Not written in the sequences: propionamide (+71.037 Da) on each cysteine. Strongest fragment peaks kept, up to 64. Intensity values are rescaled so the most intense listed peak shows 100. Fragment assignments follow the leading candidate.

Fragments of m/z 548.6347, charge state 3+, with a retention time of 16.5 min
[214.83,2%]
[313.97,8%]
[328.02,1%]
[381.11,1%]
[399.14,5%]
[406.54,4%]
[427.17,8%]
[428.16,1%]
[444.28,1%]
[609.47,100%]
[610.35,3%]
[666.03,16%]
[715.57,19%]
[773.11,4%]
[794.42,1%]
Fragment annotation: {"794.42": "y7", "609.47": "y11^2", "406.54": "y11^3", "666.03": "y12^2", "715.57": "y13^2", "773.11": "y14^2", "313.97": "b3", "427.17": "b4", "399.14": "a4", "428.16": "b4 13C"}
ID: VDVIPVNLPGE(+14.02)HGQR
Match confidence: 0.40
Lower-ranked matches: n/a
Measured neutral mass: 1642.882 Da

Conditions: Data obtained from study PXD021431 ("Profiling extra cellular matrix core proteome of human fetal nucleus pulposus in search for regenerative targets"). The sample was obtained from Homo sapiens. The study compares the core extracellular matrix proteome of human fetal and healthy adult intervertebral disc nucleus pulposus to find proteins with regenerative potential, with degenerated discs as an additional comparison group. Proteins were extracted from disc tissue, pre-fractionated by SDS-PAGE and analysed label-free by LC-MS/MS. About 200 mg nucleus pulposus tissue extracted with RIPA and 2% SDS buffers, organic-solvent cleanup, 10% SDS-PAGE pre-fractionation, in-gel tryptic digestion, label-free ESI-LC-MS/MS on an LTQ Orbitrap Velos. Cleavage enzyme: trypsin. MS instrument: LTQ Orbitrap Velos | fragmentation: CID. MS2 resolution: low (0.5 m/z tolerance).